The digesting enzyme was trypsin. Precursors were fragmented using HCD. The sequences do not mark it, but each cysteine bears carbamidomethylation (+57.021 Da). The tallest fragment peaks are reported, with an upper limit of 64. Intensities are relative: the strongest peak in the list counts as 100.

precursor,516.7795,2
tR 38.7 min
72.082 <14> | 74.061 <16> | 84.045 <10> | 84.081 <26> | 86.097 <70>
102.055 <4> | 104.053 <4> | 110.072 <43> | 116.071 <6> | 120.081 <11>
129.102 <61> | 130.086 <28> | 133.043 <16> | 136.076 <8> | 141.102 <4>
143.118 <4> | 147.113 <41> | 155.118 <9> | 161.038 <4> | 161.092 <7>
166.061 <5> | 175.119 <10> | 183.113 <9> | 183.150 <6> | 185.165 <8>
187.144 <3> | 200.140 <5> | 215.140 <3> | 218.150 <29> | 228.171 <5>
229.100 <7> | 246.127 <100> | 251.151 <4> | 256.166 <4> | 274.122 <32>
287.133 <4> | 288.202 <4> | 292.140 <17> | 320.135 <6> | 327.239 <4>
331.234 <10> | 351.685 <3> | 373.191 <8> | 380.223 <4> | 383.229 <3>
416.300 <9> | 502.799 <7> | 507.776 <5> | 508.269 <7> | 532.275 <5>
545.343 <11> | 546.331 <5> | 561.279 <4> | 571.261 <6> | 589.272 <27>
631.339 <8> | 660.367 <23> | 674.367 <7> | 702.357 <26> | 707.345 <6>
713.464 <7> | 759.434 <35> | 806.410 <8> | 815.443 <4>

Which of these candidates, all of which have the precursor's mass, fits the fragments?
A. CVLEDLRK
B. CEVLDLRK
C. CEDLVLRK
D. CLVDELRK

D, which is CLVDELRK. Matched b and y ions stand at 4 for A, 2 for B, 2 for C and 8 for D.

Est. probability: 0.99
Peak identities:
147.113 → y1
416.300 → y3
545.343 → y4
660.367 → y5
759.434 → y6
380.223 → y6(2+)
274.122 → b2
373.191 → b3
129.102 → y1-H2O
130.086 → y1-NH3
133.043 → a1
246.127 → a2
507.776 → parent-H2O(2+)
508.269 → parent-NH3(2+)
72.082 → imm. V
84.045 → imm. E-H2O
84.081 → imm. K-NH3
86.097 → imm. L/I
102.055 → imm. E